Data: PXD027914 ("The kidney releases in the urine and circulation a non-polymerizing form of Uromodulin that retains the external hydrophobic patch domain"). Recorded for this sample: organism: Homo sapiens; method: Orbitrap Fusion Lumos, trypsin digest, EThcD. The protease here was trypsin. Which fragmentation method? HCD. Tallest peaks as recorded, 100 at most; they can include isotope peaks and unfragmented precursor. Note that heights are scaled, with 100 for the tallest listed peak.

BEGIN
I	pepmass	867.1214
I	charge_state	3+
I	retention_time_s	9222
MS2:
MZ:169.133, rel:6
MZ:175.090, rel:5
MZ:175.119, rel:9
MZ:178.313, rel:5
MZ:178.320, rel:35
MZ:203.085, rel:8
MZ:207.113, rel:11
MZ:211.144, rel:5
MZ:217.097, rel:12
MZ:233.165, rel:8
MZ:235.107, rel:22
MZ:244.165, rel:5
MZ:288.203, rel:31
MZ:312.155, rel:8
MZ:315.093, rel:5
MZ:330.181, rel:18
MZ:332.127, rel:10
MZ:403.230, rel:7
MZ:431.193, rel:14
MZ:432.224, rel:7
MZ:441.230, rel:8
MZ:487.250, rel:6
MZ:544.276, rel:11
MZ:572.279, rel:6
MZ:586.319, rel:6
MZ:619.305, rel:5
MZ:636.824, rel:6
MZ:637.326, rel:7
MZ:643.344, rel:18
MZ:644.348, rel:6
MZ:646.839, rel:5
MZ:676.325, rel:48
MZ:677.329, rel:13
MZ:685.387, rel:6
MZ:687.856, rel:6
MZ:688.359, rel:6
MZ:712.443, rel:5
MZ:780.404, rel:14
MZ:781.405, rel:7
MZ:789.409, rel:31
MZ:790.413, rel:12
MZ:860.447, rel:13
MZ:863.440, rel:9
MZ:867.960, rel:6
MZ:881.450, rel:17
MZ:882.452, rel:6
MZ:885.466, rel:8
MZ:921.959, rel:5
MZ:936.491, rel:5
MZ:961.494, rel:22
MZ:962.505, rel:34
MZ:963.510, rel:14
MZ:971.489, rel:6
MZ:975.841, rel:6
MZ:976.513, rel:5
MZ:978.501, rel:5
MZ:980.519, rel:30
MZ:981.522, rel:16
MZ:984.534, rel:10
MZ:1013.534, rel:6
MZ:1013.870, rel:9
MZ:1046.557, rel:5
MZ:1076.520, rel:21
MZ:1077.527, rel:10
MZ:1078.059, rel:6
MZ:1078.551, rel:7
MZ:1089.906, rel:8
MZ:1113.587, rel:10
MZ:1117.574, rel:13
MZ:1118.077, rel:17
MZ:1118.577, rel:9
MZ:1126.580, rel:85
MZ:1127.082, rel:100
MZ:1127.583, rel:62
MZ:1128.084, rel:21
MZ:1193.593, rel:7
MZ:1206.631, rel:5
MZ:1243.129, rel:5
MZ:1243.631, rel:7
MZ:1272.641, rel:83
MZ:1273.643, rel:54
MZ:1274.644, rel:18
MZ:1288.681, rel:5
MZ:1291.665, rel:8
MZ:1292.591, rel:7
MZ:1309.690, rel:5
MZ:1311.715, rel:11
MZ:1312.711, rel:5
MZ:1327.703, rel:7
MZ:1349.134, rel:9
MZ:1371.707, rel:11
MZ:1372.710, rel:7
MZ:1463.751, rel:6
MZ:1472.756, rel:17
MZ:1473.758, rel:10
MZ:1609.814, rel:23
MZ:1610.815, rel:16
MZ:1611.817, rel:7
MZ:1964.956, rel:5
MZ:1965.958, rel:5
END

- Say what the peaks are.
  * 175.119 = y1 +R
* 288.203 = y2 +L
* 403.230 = y3 +D
* 619.305 = y5 +TD
* 676.325 = y6 +G
* 789.409 = y7 +L
* 860.447 = y8 +A
* 961.494 = y9 +T
* 1076.520 = y10 +D
* 1272.641 = y12 +PV
* 636.824 = y12^2
* 1371.707 = y13 +V
* 1472.756 = y14 +T
* 1609.814 = y15 +H
* 1078.059 = y20^2
* 1126.580 = y21^2 +P
* 235.107 = b2 +FS
* 1327.703 = b12
* 962.505 = b18^2
* 1117.574 = y21-H2O^2
* 217.097 = b2-H2O
* 330.181 = b3-H2O
* 1309.690 = b12-H2O
* 207.113 = a2
* 211.144 = internal IP
* 312.155 = internal PVD
* 431.193 = internal PGFE
* 544.276 = internal PGFEL
* 643.344 = internal PGFELV
* 637.326 = y12^2 iso1
* 644.348 = internal PGFELV iso1
* 677.329 = y6 iso1
* 790.413 = y7 iso1
* 1077.527 = y10 iso1
* 1118.077 = y21-H2O^2 iso1
* 1118.577 = y21-H2O^2 iso2
* 1127.082 = y21^2 iso1
* 1127.583 = y21^2 iso2
* 1128.084 = y21^2 iso3
* 1273.643 = y12 iso1
* 1274.644 = y12 iso2
* 1372.710 = y13 iso1
* 1473.758 = y14 iso1
* 1610.815 = y15 iso1
* 1611.817 = y15 iso2

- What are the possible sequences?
  FSIPGFELVHTVPVDTALGTDDLR
Certainty: near certain

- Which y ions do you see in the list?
  y1, y2, y3, y5, y6, y7, y8, y9, y10, y12, y13, y14, y15, y20 and y21.